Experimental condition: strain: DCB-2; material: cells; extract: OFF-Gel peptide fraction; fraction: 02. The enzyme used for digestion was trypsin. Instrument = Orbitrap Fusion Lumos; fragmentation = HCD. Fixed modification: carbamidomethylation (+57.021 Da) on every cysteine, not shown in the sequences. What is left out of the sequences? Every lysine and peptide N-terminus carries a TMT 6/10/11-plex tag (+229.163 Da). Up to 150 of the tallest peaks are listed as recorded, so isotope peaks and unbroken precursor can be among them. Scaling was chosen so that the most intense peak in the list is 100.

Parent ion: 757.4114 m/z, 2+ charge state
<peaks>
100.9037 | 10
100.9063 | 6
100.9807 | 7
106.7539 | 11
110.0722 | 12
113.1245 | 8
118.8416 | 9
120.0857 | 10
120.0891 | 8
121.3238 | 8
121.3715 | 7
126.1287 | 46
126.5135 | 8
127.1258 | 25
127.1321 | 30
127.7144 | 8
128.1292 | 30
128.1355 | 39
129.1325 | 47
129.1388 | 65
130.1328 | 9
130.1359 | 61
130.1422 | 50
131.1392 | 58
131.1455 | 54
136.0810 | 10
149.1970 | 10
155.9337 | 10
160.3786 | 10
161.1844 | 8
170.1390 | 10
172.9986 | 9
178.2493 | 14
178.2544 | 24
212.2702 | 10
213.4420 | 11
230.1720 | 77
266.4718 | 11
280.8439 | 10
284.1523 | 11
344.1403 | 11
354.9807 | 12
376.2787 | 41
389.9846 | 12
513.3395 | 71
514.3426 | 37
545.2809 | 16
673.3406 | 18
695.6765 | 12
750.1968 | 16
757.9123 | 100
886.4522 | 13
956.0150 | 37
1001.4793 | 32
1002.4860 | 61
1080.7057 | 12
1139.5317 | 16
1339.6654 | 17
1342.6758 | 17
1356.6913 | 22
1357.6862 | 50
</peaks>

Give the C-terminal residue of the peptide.
Lysine [K].

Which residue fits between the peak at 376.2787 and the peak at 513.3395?
Measured gap 137.0608 versus residue mass 137.0589: a match to histidine (H).

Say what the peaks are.
imm. H 110.0722, reporter ion 126.1287, reporter ion 127.1258, reporter ion 127.1321, reporter ion 128.1292, reporter ion 128.1355, reporter ion 129.1325, reporter ion 129.1388, reporter ion 130.1328, reporter ion 130.1359, reporter ion 130.1422, reporter ion 131.1392, reporter ion 131.1455, intact tag 230.1720, y1 376.2787, y2 513.3395, y2 iso1 514.3426, b3 545.2809, b4 673.3406, b6 886.4522, b7 1001.4793

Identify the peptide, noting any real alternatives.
{"EEGQVNDHK": "very high"}

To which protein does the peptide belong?
DnaA N-terminal domain-containing protein (Dhaf_1987, B8FRB2), residues 88 to 96.

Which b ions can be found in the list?
b3, b4, b6 and b7.

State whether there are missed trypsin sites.
No missed sites.